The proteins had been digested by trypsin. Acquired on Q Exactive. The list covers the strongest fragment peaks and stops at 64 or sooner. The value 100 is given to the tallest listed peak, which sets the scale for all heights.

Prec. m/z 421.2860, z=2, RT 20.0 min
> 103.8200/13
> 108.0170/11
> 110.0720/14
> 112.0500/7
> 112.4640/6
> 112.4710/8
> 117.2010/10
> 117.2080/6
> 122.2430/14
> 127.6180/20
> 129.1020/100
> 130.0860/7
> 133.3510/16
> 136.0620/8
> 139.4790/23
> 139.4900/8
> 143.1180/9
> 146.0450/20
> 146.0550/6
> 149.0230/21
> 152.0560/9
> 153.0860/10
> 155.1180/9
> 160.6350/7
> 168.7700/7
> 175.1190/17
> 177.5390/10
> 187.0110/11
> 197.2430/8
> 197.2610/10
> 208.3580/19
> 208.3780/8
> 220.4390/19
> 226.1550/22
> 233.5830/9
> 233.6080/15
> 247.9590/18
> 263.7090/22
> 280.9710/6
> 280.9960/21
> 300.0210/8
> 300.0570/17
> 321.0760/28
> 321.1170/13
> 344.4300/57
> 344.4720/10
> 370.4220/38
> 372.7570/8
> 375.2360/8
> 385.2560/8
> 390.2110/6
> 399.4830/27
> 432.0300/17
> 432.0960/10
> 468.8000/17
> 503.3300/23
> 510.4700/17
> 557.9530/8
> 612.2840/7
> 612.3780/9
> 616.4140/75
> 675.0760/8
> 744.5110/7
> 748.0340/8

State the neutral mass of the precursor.
The value is 840.557 Da, the product of (m/z − 1.00728) and 2.

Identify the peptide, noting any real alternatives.
#1 PKIKTVR (0.98)

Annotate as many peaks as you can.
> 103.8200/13 ?
> 108.0170/11 ?
> 110.0720/14 ?
> 112.0500/7 ?
> 112.4640/6 ?
> 112.4710/8 ?
> 117.2010/10 ?
> 117.2080/6 ?
> 122.2430/14 ?
> 127.6180/20 ?
> 129.1020/100 ?
> 130.0860/7 ?
> 133.3510/16 ?
> 136.0620/8 ?
> 139.4790/23 ?
> 139.4900/8 ?
> 143.1180/9 ?
> 146.0450/20 ?
> 146.0550/6 ?
> 149.0230/21 ?
> 152.0560/9 ?
> 153.0860/10 ?
> 155.1180/9 ?
> 160.6350/7 ?
> 168.7700/7 ?
> 175.1190/17 y1
> 177.5390/10 ?
> 187.0110/11 ?
> 197.2430/8 ?
> 197.2610/10 ?
> 208.3580/19 ?
> 208.3780/8 ?
> 220.4390/19 ?
> 226.1550/22 b2
> 233.5830/9 ?
> 233.6080/15 ?
> 247.9590/18 ?
> 263.7090/22 ?
> 280.9710/6 ?
> 280.9960/21 ?
> 300.0210/8 ?
> 300.0570/17 ?
> 321.0760/28 ?
> 321.1170/13 ?
> 344.4300/57 ?
> 344.4720/10 ?
> 370.4220/38 ?
> 372.7570/8 y6^2
> 375.2360/8 y3
> 385.2560/8 ?
> 390.2110/6 ?
> 399.4830/27 ?
> 432.0300/17 ?
> 432.0960/10 ?
> 468.8000/17 ?
> 503.3300/23 y4
> 510.4700/17 ?
> 557.9530/8 ?
> 612.2840/7 ?
> 612.3780/9 ?
> 616.4140/75 y5
> 675.0760/8 ?
> 744.5110/7 y6
> 748.0340/8 ?

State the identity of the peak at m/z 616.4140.
What appears at m/z 616.4140 is y5, namely the last 5 residues (IKTVR), charge 1+.

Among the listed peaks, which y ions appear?
y1, y3, y4, y5 and y6.

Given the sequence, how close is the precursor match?
The theoretical value, m/z 421.2845, yields a relative error of +3.5 ppm.